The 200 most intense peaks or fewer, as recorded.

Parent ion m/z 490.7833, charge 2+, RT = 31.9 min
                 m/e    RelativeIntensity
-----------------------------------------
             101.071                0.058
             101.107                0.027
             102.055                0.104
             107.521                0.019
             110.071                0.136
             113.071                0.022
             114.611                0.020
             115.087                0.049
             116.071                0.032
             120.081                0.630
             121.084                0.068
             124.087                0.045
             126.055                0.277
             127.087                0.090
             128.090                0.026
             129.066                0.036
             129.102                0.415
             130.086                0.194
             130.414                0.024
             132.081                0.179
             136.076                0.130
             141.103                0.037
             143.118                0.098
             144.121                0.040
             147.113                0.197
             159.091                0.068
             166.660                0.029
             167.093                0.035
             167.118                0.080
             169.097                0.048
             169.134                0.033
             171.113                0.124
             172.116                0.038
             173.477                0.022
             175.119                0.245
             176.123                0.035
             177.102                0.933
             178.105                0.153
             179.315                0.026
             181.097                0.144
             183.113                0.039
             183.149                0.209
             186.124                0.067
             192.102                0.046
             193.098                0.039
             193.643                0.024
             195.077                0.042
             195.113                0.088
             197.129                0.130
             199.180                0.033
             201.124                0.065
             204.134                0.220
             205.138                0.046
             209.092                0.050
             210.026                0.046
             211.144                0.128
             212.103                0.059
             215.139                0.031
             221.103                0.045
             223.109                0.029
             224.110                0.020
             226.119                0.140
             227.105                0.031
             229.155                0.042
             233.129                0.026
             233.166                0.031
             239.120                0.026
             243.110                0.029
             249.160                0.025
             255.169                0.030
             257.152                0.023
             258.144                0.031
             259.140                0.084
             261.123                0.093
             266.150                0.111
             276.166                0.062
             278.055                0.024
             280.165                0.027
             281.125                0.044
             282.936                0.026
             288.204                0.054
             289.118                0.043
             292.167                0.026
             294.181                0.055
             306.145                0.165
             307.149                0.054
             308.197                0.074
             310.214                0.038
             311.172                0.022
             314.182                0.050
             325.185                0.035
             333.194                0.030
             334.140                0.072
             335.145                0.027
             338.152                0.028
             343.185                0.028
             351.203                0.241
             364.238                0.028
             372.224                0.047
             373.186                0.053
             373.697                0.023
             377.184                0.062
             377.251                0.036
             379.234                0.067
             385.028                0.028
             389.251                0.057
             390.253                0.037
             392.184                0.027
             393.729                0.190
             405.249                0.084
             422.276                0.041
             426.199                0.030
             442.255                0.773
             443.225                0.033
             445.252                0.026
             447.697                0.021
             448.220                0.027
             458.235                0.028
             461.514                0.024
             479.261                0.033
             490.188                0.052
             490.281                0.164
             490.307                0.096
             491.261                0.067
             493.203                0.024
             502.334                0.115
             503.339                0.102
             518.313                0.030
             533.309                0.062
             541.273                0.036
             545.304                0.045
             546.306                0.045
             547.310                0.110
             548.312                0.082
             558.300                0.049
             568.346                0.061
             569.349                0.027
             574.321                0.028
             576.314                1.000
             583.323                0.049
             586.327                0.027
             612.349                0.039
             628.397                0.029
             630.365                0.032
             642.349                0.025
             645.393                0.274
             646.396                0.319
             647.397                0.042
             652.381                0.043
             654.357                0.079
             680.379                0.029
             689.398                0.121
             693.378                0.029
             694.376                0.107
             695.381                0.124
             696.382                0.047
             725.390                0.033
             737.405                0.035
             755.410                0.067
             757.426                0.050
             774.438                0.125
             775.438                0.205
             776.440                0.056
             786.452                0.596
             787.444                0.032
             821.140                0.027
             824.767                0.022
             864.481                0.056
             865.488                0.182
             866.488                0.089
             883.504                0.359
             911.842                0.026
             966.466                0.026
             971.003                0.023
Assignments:
147.113  y1
204.134  y2
351.203  y3
479.261  y4
576.314  y5
689.398  y6
786.452  y7
393.729  y7²⁺
883.504  y8
442.255  y8²⁺
195.113  b2
292.167  b3
405.249  b4
630.365  b6
129.102  y1-H2O
130.086  y1-NH3
186.124  y2-H2O
333.194  y3-H2O
177.102  b2-H2O
612.349  b6-H2O
167.118  a2
183.149  int(PL-CO)
211.144  int(PL)
226.119  int(PQ)
308.197  int(PPL)
373.186  int(PQF)
533.309  int(PPLPQ)
583.323  int(PLPQF)
680.379  int(PPLPQF)
101.071  immonium Q
101.107  immonium K
120.081  immonium F
121.084  immonium F+i
178.105  b2-H2O+i
205.138  y2+i
Sequences that fit:
1. PPPLPQFGK, probability 99%
Elemental formula: C48H73N11O11 | Theoretical neutral mass: 979.5491 Da | Precursor mass error: +3.0 ppm | Intensity explained: 47% | Protein match: Creatine kinase S-type, mitochondrial (CKMT2, P17540) | Location: 410-418 | Species: Homo sapiens | Measured neutral mass: 979.552 Da | Order taken from the database: none

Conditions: The sample was obtained from Homo sapiens. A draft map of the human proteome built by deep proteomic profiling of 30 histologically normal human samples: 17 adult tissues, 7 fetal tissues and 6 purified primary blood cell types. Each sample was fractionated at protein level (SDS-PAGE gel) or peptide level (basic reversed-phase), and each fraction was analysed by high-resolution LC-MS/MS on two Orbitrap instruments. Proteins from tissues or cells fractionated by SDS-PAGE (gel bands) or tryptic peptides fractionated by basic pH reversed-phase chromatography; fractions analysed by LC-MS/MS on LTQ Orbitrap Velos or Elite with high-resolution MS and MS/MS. Sample details: clinical group: histologically normal; time: adult; material: heart; extract: SDS-PAGE gel protein fractionation; method: gel fractionation, LTQ Orbitrap Velos; fraction: 11. The fragmentation method was HCD.